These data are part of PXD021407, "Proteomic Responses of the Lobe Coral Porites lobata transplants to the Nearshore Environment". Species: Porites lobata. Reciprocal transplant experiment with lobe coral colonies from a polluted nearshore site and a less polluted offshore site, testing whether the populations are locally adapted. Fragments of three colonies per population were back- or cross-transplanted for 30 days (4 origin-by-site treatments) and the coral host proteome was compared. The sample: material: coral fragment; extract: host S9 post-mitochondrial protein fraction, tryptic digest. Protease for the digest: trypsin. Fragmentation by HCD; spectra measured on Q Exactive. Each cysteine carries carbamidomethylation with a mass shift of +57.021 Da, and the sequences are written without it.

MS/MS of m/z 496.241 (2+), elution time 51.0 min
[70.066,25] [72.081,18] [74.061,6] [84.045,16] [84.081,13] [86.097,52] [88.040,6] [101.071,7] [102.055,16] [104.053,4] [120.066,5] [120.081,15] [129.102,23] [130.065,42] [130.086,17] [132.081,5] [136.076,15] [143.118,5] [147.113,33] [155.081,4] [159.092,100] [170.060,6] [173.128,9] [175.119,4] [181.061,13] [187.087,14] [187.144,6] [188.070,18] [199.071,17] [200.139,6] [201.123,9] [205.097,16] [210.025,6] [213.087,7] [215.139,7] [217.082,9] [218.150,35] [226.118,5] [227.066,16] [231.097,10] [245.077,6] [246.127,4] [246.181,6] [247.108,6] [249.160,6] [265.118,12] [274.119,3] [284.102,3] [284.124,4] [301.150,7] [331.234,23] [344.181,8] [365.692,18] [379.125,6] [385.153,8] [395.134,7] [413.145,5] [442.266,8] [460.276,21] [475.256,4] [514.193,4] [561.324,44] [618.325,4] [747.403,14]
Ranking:
1) EDWTELAK	0.99
Modifications: none; Chemical formula: C44H66N10O16; Intensity explained: 60%; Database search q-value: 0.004; Organism: Porites lobata; Neutral mass: 990.467 Da
Peaks accounted for:
T immonium: 74.061
E-H2O immonium: 84.045
K-NH3 immonium: 84.081
L/I immonium: 86.097
D immonium: 88.040
a1: 102.055
y1-H2O: 129.102
y1-NH3: 130.086
y1: 147.113
W immonium: 159.092
y2-H2O: 200.139
y2-NH3: 201.123
internal-TE-H2O: 213.087
a2: 217.082
y2: 218.150
b2-H2O: 227.066
internal-TE: 231.097
b2: 245.077
y3: 331.234
internal-TEL: 344.181
y6-NH3 2+: 365.692
b3-H2O: 413.145
y4-H2O: 442.266
y4: 460.276
b4-H2O: 514.193
y5: 561.324
y6: 747.403